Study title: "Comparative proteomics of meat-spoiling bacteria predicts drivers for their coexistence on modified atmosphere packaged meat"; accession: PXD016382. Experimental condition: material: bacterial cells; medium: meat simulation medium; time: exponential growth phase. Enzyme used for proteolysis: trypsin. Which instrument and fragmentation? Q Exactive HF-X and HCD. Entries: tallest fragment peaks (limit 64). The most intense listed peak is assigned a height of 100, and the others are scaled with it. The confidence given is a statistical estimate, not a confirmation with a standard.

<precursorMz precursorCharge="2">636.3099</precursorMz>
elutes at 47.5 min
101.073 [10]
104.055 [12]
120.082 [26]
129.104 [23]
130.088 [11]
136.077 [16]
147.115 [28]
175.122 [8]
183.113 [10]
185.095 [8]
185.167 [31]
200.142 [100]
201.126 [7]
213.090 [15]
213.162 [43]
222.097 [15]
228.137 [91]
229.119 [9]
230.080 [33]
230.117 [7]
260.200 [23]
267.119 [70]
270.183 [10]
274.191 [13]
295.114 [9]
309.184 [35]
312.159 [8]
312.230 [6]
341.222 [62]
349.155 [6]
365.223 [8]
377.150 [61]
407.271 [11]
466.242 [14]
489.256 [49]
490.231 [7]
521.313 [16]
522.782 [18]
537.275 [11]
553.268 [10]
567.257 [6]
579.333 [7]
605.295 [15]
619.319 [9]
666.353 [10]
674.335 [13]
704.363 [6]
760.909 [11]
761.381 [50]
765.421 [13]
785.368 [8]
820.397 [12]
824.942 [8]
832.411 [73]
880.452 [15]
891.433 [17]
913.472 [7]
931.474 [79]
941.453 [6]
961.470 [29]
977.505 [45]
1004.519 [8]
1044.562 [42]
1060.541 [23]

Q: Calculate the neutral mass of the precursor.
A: 1270.605 Da, which is the difference m/z − 1.00728 multiplied by 2.

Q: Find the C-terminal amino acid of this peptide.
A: Lysine, K.

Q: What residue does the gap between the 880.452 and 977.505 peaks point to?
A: The gap is 97.053, which matches proline (P), residue mass 97.053.

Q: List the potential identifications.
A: MYPDVLNYEK (secure)

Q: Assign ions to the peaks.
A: y(1) 147.115, y(4) 553.268, y(5) 666.353, y(6) 765.421, y(7) 880.452, y(8) 977.505, y(8)²⁺ 489.256, b(2) 295.114, y(1)-H2O 129.104, y(1)-NH3 130.088, a(2) 267.119, immonium M 104.055, immonium Y 136.077

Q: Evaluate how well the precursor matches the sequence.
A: The mass error is +11.7 ppm, as the calculated m/z is 636.3025.

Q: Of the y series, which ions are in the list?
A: y1, y4, y5, y6, y7 and y8.

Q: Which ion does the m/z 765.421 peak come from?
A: The m/z 765.421 peak is y(6), meaning the last 6 residues (VLNYEK), charge 1+.